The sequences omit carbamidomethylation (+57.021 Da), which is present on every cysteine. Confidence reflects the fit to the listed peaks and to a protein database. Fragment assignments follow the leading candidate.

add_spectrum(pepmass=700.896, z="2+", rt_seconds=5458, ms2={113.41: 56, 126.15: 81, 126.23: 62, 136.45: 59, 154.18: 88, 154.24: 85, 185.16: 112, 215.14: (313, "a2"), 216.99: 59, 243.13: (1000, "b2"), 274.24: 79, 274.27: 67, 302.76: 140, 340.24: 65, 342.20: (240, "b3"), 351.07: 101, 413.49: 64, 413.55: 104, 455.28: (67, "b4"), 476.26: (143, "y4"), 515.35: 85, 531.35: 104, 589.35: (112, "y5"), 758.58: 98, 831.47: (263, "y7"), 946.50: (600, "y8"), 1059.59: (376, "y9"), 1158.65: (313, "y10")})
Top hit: LEVIDEILGMLR
Confidence in the match: 99%
PTMs: none; Monoisotopic mass: 1399.7745 Da; Bonds covered: 6 of 11; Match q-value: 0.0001; Observed mass: 1399.777 Da

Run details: The sample was obtained from Drosophila melanogaster. The proteins were cleaved with trypsin. How were the spectra acquired? On Q Exactive HF, using HCD.